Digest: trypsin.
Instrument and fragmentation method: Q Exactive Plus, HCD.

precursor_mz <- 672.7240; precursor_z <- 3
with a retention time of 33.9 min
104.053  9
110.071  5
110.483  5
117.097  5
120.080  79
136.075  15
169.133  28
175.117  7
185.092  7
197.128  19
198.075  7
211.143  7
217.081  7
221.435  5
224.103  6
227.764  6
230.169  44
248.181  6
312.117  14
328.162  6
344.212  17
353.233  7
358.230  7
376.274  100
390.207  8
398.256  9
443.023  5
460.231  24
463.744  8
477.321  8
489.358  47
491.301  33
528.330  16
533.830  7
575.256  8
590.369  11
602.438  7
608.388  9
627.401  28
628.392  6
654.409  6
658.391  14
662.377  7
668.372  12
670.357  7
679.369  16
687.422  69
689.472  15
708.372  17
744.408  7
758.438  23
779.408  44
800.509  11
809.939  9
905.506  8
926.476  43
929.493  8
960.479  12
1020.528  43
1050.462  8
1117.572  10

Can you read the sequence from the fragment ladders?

A precursor at m/z 672.7240 with charge 3+ means a neutral mass of 2015.150 Da.

The y ions, taken from the C-terminus, build up from water plus a proton (19.018):
y1 376.274: +357.256 = K(+229.16)
y2 491.301: +115.027 = D
y3 590.369: +99.068 = V
y4 687.422: +97.053 = P
y5 800.509: +113.087 = L/I
Going from the last y ion to the whole peptide (MH+): 1215.65 = a gap (residues unknown)

From the N-terminus, the b series, with one proton (1.007) as its origin:
b1 358.230: +357.223 = Q with the terminal +229.16
b3 528.330: +170.100 = a gap that could be A + V, or G + L/I
b4 627.401: +99.071 = V
b5 758.438: +131.037 = M
b6 905.506: +147.068 = F
b7 1020.528: +115.022 = D
b8 1117.572: +97.044 = P

Joining the ladders at b 1117.572 and y 800.509: 99.08 = V

These steps get as far as [TMT6plex]-Q[170.100 Da]VMFDPVLPVDK[TMT6plex], leaving the gaps open. L is written for L/I.

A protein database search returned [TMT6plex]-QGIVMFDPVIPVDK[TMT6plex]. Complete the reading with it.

- GI: calculated 170.106, observed 170.100
Total: 2015.153 Da calculated, 2015.150 Da from the precursor.

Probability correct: 0.99
Explained peaks: 104.053 = imm M | 120.080 = imm F | 169.133 = int. PV-CO | 197.128 = int. PV | 211.143 = int. IP | 230.169 = whole tag | 344.212 = y4 2+ | 358.230 = b1 | 376.274 = y1 | 491.301 = y2 | 528.330 = b3 | 590.369 = y3 | 627.401 = b4 | 687.422 = y4 | 758.438 = b5 | 800.509 = y5 | 905.506 = b6 | 1020.528 = b7 | 1117.572 = b8